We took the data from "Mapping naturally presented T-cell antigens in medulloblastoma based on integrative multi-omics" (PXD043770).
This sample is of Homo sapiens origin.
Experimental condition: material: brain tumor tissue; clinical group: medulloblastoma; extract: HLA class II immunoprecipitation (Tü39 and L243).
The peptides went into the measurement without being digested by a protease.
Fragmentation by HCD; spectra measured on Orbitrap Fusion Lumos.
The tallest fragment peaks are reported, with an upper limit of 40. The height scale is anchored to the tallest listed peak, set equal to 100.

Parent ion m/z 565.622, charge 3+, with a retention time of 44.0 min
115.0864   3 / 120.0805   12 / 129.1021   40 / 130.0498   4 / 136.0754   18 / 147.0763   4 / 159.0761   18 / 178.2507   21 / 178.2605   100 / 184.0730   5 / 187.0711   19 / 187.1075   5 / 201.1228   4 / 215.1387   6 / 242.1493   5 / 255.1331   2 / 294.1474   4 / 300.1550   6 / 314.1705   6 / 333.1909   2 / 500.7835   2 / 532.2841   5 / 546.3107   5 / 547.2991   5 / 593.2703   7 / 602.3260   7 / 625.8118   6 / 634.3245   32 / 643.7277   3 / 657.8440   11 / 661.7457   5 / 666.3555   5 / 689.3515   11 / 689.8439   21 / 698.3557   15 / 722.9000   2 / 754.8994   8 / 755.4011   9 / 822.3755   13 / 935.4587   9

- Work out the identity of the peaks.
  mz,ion
294.1474,y_2
593.2703,y_5
822.3755,y_7
935.4587,y_8
532.2841,y_9++
634.3245,y_11++
698.3557,y_12++
754.8994,y_13++
187.0711,b_2
300.1550,b_3
129.1021,y_1-H2O
602.3260,y_11-CH4SO++
625.8118,y_11-NH3++
666.3555,y_12-CH4SO++
689.3515,y_12-H2O++
689.8439,y_12-NH3++
722.9000,y_13-CH4SO++
159.0761,a_2
215.1387,int. IT
242.1493,int. LQ
333.1909,int. GFK
120.0805,imm(F)
755.4011,y_13++ iso1

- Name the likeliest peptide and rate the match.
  {"DALQGFKITQNNAM(ox)K": "99%"}

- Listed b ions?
  b2 and b3.

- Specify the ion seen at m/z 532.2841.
  The annotation at m/z 532.2841 is y_9++, which stands for the last 9 residues (KITQNNAMK), charge 2+.

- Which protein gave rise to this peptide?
  U1 small nuclear ribonucleoprotein A (SNRPA, P09012), residues 262 to 276.